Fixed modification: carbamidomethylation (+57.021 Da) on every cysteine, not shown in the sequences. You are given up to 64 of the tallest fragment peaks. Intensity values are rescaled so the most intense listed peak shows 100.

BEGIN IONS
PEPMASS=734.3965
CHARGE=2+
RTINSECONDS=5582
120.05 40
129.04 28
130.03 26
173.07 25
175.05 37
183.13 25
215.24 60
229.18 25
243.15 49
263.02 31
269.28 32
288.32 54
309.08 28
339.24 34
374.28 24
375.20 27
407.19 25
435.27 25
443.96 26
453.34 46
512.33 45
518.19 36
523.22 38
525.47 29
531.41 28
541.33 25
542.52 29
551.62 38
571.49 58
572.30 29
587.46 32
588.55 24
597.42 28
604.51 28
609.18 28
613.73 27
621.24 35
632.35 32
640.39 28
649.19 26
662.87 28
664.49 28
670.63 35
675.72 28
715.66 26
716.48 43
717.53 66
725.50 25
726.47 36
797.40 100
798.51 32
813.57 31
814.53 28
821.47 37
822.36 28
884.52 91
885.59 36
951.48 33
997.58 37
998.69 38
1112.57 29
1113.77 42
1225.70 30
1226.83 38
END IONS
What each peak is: 175.05 -> y1 | 587.46 -> y4 | 797.40 -> y6 | 884.52 -> y7 | 997.58 -> y8 | 1112.57 -> y9 | 1225.70 -> y10 | 243.15 -> b2 | 604.51 -> y10-H2O^2 | 453.34 -> b4-H2O | 215.24 -> a2 | 725.50 -> precursor-H2O^2 | 798.51 -> y6 isotope | 885.59 -> y7 isotope
Proposed sequence: EILDLSPLPWER [99%]
Molecular formula: C68H106N16O20 | Cleavages seen: 7 of 11 | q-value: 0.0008 | From protein: DNA double-strand break repair rad50 ATPase (TGME49_235398, S8ETI9)

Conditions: Source organism: Toxoplasma gondii. For digestion, trypsin was used. Note that the instrument was Orbitrap Eclipse. The fragment scans are low resolution (about ±0.5 m/z).